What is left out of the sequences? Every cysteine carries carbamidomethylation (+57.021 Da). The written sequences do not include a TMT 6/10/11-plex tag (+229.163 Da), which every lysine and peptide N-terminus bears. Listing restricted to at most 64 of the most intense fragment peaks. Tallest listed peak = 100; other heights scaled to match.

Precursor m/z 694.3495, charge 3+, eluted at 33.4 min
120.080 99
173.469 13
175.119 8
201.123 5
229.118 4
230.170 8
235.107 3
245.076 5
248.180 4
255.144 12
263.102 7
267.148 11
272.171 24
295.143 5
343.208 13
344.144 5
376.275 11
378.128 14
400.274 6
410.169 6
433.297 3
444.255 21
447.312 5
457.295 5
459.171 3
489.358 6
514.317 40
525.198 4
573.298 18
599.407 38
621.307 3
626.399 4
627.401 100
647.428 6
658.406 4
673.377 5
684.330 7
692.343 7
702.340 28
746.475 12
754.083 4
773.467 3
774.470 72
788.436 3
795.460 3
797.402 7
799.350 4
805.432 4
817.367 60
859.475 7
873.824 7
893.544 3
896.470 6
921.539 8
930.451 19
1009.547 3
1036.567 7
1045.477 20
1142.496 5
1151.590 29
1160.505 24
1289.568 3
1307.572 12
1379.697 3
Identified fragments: 175.119 y1 +R, 272.171 y2 +P, 343.208 y3 +A, 444.255 y4 +T, 573.298 y5 +Q[Deamidated], 702.340 y6 +E, 817.367 y7 +D, 930.451 y8 +L, 1045.477 y9 +D, 1160.505 y10 +D, 1307.572 y11 +F, 400.274 b2 +GI, 457.295 b3 +G, 514.317 b4 +G, 627.401 b5 +I, 774.470 b6 +F, 921.539 b7 +F, 1036.567 b8 +D, 1151.590 b9 +D, 1379.697 b11 +LD, 255.144 y2-NH3, 684.330 y6-H2O, 799.350 y7-H2O, 1142.496 y10-H2O, 1289.568 y11-H2O, 599.407 a5, 746.475 a6, 893.544 a7, 201.123 int. DL-CO, 229.118 int. DL, 235.107 int. FD-CO, 245.076 int. DE, 263.102 int. FD, 267.148 int. FF-CO, 295.143 int. FF, 344.144 int. DDL, 378.128 int. FDD, 410.169 int. FFD, 459.171 int. DDLD, 525.198 int. FFDD, 120.080 F immonium, 230.170 cleaved tag
Sequence: GIGGIFFDDLDEQ[Deamidated]TAPR
Match probability: 99%
Modifications: deamidation on Q13
Elemental formula: C90[13C]4H142N21[15N]O31
Cleavages seen: 15 of 16
Taxon: Chaetomium thermophilum

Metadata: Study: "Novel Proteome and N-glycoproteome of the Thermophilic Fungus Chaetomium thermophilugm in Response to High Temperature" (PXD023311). organism=Thermochaetoides thermophila. Sample details: strain: CGMCC 3.17990; material: mycelium; medium: CCM medium; time: 3 days growth; temperature: 30, 50 and 55 °C mixed in one TMT set; fraction: 5. The digestion used trypsin. Instrument: Q Exactive Plus (fragmentation by HCD).